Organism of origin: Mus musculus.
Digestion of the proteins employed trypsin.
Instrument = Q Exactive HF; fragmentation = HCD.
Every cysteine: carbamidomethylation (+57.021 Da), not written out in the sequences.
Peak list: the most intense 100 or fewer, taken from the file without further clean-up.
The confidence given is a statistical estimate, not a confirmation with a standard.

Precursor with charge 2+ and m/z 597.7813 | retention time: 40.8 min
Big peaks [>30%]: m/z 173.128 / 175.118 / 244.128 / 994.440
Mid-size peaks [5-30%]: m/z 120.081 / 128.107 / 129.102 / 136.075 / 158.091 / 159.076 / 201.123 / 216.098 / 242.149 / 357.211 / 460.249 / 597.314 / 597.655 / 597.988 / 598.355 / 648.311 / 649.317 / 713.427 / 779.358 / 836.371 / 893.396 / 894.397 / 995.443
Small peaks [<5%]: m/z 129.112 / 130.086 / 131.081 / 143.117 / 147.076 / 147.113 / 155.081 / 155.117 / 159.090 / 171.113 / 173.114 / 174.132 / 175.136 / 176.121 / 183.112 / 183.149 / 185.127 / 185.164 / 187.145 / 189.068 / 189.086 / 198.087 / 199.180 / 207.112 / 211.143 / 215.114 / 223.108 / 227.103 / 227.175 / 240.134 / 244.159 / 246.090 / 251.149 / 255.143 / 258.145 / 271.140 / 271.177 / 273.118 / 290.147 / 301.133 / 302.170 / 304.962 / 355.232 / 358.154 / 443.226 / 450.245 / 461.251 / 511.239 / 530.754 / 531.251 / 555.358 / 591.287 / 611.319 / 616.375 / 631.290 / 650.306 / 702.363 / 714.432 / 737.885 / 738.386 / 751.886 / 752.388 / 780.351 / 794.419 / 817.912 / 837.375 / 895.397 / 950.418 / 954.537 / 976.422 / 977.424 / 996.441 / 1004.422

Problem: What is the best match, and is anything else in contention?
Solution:
  TVTGGMGMGLDR	99%

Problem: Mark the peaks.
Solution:
* 129.11 = immonium R
* 131.08 = internal TG-CO
* 143.12 = internal GL-CO
* 158.09 = y1-NH3
* 159.08 = internal TG
* 171.11 = internal GL
* 173.13 = a2
* 174.13 = a2 13C
* 175.12 = y1
* 175.14 = a2 13C2
* 176.12 = y1 13C
* 183.11 = b2-H2O
* 189.07 = internal GM
* 198.09 = internal TGG-H2O
* 201.12 = b2
* 216.10 = internal TGG
* 240.13 = internal VTG-H2O
* 246.09 = internal GGM
* 258.15 = internal VTG
* 273.12 = y2-NH3
* 290.15 = y2
* 302.17 = b3
* 443.23 = y4-NH3
* 460.25 = y4
* 461.25 = y4 13C
* 591.29 = y5
* 631.29 = y6-NH3
* 648.31 = y6
* 649.32 = y6 13C
* 779.36 = y7
* 836.37 = y8
* 837.38 = y8 13C
* 893.40 = y9
* 894.40 = y9 13C
* 895.40 = y9 13C2
* 976.42 = y10-H2O
* 977.42 = y10-H2O 13C
* 994.44 = y10
* 995.44 = y10 13C
* 996.44 = y10 13C2

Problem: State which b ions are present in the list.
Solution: b2 and b3.

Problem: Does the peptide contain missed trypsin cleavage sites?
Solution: No.

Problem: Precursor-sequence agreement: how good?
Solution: The deviation from the calculated m/z of 597.7839 is -4.4 ppm.

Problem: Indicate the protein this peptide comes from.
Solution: Myelin expression factor 2 (Myef2, Q8C854), residues 459 to 470.